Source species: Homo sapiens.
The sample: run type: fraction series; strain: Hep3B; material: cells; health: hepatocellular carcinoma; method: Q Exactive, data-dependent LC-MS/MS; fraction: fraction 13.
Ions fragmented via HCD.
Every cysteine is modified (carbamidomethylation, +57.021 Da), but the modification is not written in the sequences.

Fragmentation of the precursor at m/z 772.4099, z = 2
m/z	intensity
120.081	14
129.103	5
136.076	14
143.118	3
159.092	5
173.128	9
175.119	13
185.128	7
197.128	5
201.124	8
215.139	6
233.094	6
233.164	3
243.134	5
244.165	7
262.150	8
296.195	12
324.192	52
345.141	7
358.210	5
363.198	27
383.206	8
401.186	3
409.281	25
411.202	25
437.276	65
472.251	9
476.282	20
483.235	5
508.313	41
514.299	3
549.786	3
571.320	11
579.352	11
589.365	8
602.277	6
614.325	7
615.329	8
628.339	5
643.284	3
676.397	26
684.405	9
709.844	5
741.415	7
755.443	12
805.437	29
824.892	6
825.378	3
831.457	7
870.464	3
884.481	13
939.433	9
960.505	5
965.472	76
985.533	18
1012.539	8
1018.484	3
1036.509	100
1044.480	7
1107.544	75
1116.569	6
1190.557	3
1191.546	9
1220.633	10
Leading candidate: (-17.03)-QLVLAACESLLTSR, 99%
Mods: cyclisation to pyroglutamate on the N-terminus | Calculated mass: 1542.8076 Da | Cleavages seen: 11 of 13 | Protein match: Inverted formin-2 (INF2, Q27J81) | Location: 739-752 | Observed mass: 1542.805 Da
Identified fragments:
- y1, 175.119
- y2, 262.150
- y3, 363.198
- y4, 476.282
- y5, 589.365
- y6, 676.397
- y7, 805.437
- y8, 965.472
- y8 2+, 483.235
- y9, 1036.509
- y10, 1107.544
- y11, 1220.633
- b3, 324.192
- b4, 437.276
- b5, 508.313
- b6, 579.352
- a2, 197.128
- a3, 296.195
- a4, 409.281
- SL-CO internal, 173.128
- LA internal, 185.128
- SL internal, 201.124
- LT internal, 215.139